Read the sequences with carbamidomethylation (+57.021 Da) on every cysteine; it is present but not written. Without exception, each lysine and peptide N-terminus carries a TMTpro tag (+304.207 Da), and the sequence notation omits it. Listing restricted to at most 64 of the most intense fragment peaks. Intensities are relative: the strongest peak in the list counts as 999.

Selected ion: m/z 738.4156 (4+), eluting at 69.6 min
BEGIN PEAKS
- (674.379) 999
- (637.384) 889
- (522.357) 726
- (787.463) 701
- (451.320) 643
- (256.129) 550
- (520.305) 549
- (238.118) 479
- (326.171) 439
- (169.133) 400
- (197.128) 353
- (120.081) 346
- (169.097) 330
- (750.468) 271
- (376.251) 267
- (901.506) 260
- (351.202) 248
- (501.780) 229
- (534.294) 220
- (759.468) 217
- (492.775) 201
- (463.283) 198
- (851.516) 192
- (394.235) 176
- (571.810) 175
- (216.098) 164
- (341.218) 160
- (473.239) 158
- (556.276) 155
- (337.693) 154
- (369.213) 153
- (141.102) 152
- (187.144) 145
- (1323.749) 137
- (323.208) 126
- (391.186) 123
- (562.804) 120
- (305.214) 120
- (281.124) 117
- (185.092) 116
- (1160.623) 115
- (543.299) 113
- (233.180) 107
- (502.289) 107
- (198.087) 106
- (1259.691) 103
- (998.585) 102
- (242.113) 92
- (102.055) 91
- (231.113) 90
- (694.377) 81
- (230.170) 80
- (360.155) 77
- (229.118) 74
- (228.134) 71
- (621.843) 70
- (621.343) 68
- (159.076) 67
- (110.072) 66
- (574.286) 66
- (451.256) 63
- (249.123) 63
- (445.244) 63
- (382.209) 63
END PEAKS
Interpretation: ASGPGLNTTGVPASLPVEFTIDAK
Certainty: 0.99
Monoisotopic mass: 2949.6308 Da
Error: +0.8 ppm
Source protein: Filamin-A (FLNA, P21333)
Species: Homo sapiens
Measured neutral mass: 2949.633 Da
Order taken from the database: P4-G5, T8-G10, P12-L15, P16-E18
Ions assigned:
102.055,Imm-E
120.081,Imm-F
141.102,int PA-CO
159.076,int TG
169.097,int PA
169.133,int VP-CO
197.128,int VP
198.087,int NT-H2O
216.098,int NT
228.134,int LN
229.118,int VE
231.113,int FT-H2O
238.118,int PAS-H2O
242.113,int SGP
249.123,int FT
256.129,int PAS
305.214,whole tag
326.171,int PVE
369.213,int PASL
376.251,b1
382.209,int PGLN
451.320,y1
463.283,b2
473.239,int PVEF
502.289,b3-H2O
520.305,b3
522.357,y2
574.286,int PVEFT
637.384,y3
674.379,b5
750.468,y4
759.468,a6
787.463,b6
851.516,y5
901.506,b7
998.585,y6
1160.623,b10
1259.691,b11
1323.749,y9

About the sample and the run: Species: Homo sapiens. Proteins were proteolysed with trypsin. Instrument = Q Exactive; fragmentation = HCD.